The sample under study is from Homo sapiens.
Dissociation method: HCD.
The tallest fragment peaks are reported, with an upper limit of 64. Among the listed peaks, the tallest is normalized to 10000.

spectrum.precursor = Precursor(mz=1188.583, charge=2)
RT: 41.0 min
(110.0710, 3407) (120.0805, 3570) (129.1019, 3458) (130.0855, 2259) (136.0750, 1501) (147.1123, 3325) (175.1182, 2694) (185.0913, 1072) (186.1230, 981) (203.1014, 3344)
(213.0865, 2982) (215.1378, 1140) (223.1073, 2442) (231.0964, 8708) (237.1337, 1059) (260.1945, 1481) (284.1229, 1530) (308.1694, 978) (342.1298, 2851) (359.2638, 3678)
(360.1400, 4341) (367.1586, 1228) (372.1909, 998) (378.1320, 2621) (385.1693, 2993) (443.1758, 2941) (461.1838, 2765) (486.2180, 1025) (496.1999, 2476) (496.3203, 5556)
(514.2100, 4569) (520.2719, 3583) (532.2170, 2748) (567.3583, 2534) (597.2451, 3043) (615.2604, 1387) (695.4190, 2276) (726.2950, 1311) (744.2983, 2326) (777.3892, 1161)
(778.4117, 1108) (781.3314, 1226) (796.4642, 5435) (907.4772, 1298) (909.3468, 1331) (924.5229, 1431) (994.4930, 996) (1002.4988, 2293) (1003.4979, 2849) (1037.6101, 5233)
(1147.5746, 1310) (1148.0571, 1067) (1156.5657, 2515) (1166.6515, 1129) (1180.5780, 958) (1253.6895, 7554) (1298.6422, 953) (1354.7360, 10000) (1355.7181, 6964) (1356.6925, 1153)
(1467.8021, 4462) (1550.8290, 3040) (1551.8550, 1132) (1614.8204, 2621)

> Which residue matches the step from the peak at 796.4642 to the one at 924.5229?
The step is 128.0587; glutamine (Q) has residue mass 128.0586 and matches it.

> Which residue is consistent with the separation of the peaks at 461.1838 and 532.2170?
A gap of 71.0332 fits alanine (A), residue mass 71.0371.

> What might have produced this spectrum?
{"TEETATEM[Oxidation]LTSELQTQAHVIK": "high"}

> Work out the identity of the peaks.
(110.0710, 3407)[immonium H] (120.0805, 3570)[n/a] (129.1019, 3458)[y1-H2O] (130.0855, 2259)[y1-NH3] (136.0750, 1501)[n/a] (147.1123, 3325)[y1] (175.1182, 2694)[n/a] (185.0913, 1072)[n/a] (186.1230, 981)[n/a] (203.1014, 3344)[a2]
(213.0865, 2982)[b2-H2O] (215.1378, 1140)[int. LT] (223.1073, 2442)[n/a] (231.0964, 8708)[b2] (237.1337, 1059)[int. HV] (260.1945, 1481)[y2] (284.1229, 1530)[n/a] (308.1694, 978)[int. AHV] (342.1298, 2851)[b3-H2O] (359.2638, 3678)[y3]
(360.1400, 4341)[b3] (367.1586, 1228)[n/a] (372.1909, 998)[n/a] (378.1320, 2621)[int. TEM[Oxidation]] (385.1693, 2993)[n/a] (443.1758, 2941)[b4-H2O] (461.1838, 2765)[b4] (486.2180, 1025)[n/a] (496.1999, 2476)[n/a] (496.3203, 5556)[y4]
(514.2100, 4569)[b5-H2O] (520.2719, 3583)[n/a] (532.2170, 2748)[b5] (567.3583, 2534)[y5] (597.2451, 3043)[n/a] (615.2604, 1387)[b6-H2O] (695.4190, 2276)[y6] (726.2950, 1311)[n/a] (744.2983, 2326)[b7-H2O] (777.3892, 1161)[n/a]
(778.4117, 1108)[n/a] (781.3314, 1226)[n/a] (796.4642, 5435)[y7] (907.4772, 1298)[n/a] (909.3468, 1331)[b8] (924.5229, 1431)[y8] (994.4930, 996)[n/a] (1002.4988, 2293)[n/a] (1003.4979, 2849)[n/a] (1037.6101, 5233)[y9]
(1147.5746, 1310)[n/a] (1148.0571, 1067)[n/a] (1156.5657, 2515)[n/a] (1166.6515, 1129)[y10] (1180.5780, 958)[n/a] (1253.6895, 7554)[y11] (1298.6422, 953)[n/a] (1354.7360, 10000)[y12] (1355.7181, 6964)[n/a] (1356.6925, 1153)[n/a]
(1467.8021, 4462)[y13] (1550.8290, 3040)[n/a] (1551.8550, 1132)[n/a] (1614.8204, 2621)[y14]

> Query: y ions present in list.
y1, y2, y3, y4, y5, y6, y7, y8, y9, y10, y11, y12, y13 and y14.

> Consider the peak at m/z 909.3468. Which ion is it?
The peak at m/z 909.3468 is b8: the first 8 residues (TEETATEM), charge 1+.

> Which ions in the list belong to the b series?
b2, b3, b4, b5 and b8.